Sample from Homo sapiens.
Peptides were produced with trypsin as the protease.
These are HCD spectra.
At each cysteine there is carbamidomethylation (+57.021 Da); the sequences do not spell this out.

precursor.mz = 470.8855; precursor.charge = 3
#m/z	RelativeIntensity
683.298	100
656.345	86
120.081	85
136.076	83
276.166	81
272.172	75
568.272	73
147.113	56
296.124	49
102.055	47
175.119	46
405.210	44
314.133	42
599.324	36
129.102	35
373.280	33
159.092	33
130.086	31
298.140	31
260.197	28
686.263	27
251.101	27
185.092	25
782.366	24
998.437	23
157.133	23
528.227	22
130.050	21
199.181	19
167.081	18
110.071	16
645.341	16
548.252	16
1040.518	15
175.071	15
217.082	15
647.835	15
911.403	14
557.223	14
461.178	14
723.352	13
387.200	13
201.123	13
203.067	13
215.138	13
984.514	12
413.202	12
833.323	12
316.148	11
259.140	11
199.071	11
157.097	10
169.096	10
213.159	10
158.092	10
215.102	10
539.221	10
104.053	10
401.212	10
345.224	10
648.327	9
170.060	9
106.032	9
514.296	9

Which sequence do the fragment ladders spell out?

Precursor at m/z 470.8855 and 3+, hence neutral mass 1409.635 Da.

The y-ion series, read from the C-terminus, with a start of 19.018 (water plus a proton):
y1 175.119: +156.101 = R
y2 276.166: +101.047 = T
y3 405.210: +129.044 = E
y4 568.272: +163.062 = Y
y5 683.298: +115.026 = D
y6 782.366: +99.068 = V
y7 911.403: +129.037 = E
y8 998.437: +87.034 = S
Remaining mass between the last y ion and MH+: 412.20 = an unread stretch

b ions: N-terminus first, starting mass one proton (1.007):
b2 203.067: +202.060 = a gap, perhaps A + M, or D + S
b3 316.148: +113.081 = L/I
b4 413.202: +97.054 = P

Putting the steps together: <202.060>LPSEVDYETR. This is not a full sequence. Any L could be I.

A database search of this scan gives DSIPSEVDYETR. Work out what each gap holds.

DS weighs 202.059, for the gap of 202.060.
Total: 1409.631 Da calculated, 1409.635 Da from the precursor.

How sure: 99%
Interpreted peaks: 102.055 -> imm E; 136.076 -> imm Y; 158.092 -> y1-NH3; 175.071 -> a2; 175.119 -> y1; 203.067 -> b2; 259.140 -> y2-NH3; 276.166 -> y2; 296.124 -> int. PSE-H2O; 298.140 -> b3-H2O; 314.133 -> int. PSE; 316.148 -> b3; 387.200 -> y3-H2O; 405.210 -> y3; 413.202 -> b4; 528.227 -> int. PSEVD; 548.252 -> y9^2; 568.272 -> y4; 683.298 -> y5; 782.366 -> y6; 911.403 -> y7; 998.437 -> y8